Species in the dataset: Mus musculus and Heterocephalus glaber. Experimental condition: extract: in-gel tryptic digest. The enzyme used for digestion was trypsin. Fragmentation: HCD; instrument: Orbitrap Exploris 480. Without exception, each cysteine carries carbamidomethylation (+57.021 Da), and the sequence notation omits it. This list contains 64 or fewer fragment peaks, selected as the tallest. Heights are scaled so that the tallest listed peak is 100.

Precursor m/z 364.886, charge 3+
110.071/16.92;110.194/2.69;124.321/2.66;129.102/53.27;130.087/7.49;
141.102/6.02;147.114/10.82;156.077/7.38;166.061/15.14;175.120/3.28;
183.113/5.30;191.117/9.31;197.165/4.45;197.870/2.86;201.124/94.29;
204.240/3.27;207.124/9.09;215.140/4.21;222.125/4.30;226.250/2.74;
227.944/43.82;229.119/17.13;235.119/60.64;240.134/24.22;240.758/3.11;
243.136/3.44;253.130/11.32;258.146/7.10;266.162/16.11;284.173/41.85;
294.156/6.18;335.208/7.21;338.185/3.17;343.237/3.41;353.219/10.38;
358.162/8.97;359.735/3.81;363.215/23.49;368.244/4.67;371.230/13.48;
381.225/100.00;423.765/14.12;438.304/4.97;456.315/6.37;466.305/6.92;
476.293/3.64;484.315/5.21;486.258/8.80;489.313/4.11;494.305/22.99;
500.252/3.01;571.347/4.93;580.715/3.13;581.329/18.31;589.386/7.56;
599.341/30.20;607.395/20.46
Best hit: DLEKLLPHK
Confidence in the match: very high, 99%
Modifications: none
Matched intensity: 78%
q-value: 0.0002
Precursor neutral mass: 1091.636 Da
Ions assigned: 381.225 -> y3, 201.124 -> a2, 235.119 -> b4-NH3(2+), 129.102 -> y1-H2O, 284.173 -> y2, 599.341 -> b5, 240.134 -> int(EK-H2O), 363.215 -> y3-H2O, 494.305 -> y4, 607.395 -> y5, 581.329 -> b5-H2O, 229.119 -> b2, 110.071 -> immonium H, 266.162 -> y2-H2O, 423.765 -> y7-H2O(2+), 371.230 -> int(LEK), 147.114 -> y1, 353.219 -> int(LEK-H2O), 191.117 -> y3(2+), 358.162 -> b3, 486.258 -> b4, 130.087 -> y1-NH3, 258.146 -> int(EK), 484.315 -> int(LEKL), 571.347 -> a5, 215.140 -> int(LE-CO), 489.313 -> y8(2+), 359.735 -> y6-NH3(2+), 243.136 -> int(LE)